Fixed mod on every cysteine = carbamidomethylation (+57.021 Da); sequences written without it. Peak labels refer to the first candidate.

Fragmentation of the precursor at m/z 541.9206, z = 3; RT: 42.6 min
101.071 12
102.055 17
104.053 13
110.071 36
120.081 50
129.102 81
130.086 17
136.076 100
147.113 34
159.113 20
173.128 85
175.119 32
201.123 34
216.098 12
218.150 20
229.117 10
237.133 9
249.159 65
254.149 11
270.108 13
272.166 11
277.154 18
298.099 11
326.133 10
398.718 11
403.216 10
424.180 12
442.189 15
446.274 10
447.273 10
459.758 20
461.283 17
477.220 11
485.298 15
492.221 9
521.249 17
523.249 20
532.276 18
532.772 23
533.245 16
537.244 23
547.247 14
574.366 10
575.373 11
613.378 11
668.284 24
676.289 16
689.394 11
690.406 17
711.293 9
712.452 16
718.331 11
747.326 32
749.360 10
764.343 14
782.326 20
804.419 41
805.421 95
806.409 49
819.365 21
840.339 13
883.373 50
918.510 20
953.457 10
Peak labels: y1 +R at 175.119, y5 at 547.247, y6 +E at 676.289, y7 +A at 747.326, b5²⁺ at 326.133, b6 +I at 764.343, immonium E at 102.055, immonium M at 104.053
Ranking: {"AM[+15.9949]REM[+15.9949]ILAEDAEGR": 0.90}
Calculated monoisotopic mass: 1622.7392 Da
Apparently also in the isolation window: SITNMGGTM[+15.9949]R, charge 2, m/z 542.25; its peaks: b2 at 201.123, y5 at 537.244, y6 at 668.284, y7 at 782.326, y8 at 883.373

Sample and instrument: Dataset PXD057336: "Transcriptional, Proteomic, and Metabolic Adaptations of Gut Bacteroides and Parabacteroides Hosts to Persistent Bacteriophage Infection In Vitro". The peptides come from proteins digested with trypsin. Acquisition details: instrument Orbitrap Exploris 480, fragmentation HCD.